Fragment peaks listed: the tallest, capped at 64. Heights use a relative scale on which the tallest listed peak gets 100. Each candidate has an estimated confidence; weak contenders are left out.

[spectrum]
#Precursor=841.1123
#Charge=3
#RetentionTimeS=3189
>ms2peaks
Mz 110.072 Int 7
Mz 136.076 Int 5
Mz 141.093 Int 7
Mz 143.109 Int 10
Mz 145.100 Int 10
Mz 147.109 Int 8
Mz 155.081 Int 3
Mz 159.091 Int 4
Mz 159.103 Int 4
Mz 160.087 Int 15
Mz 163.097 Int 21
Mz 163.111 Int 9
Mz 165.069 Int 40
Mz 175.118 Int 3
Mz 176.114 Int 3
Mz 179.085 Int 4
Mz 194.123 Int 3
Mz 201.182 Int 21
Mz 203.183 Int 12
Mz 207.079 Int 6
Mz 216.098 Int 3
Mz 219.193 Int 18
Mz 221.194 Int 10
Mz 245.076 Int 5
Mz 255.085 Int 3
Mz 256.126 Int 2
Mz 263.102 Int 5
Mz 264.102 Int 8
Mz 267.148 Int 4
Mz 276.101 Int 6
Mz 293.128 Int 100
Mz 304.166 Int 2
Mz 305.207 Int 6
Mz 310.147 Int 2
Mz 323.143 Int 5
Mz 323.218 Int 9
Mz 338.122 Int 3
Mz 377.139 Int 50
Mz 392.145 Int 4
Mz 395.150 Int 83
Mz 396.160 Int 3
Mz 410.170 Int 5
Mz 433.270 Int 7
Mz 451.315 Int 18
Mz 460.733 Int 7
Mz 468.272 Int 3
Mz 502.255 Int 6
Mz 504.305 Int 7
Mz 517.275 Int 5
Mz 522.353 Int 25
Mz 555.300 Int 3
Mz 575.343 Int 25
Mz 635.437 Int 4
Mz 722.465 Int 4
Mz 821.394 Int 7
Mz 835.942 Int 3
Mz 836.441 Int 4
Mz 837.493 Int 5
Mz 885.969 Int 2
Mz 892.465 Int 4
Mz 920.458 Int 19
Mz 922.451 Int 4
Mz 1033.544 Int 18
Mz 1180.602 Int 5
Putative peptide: [+304.2054]-QAAPC[+45.9877]VLFFDELDSIAK[+304.2054], 0.90
Neutral mass: 2520.315 Da
Assigned peaks:
int FDE 392.145
int FFD 410.170
b1 433.270
y1 451.315
b2 504.305
y2 522.353
b3 575.343
y3 635.437
y4 722.465
b5 821.394
y5 837.493
a6 892.465
b6 920.458
b7 1033.544
b8 1180.602

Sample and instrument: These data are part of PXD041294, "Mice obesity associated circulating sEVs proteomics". Experimental condition: organism: Mus musculus; strain: C57BL/6; material: circulating small extracellular vesicles from blood; extract: ultracentrifugation-purified small extracellular vesicles, tryptic peptides; diet: control diet and high fat diet samples mixed (iTRAQ). The protease used was trypsin. The measurements were made on Q Exactive.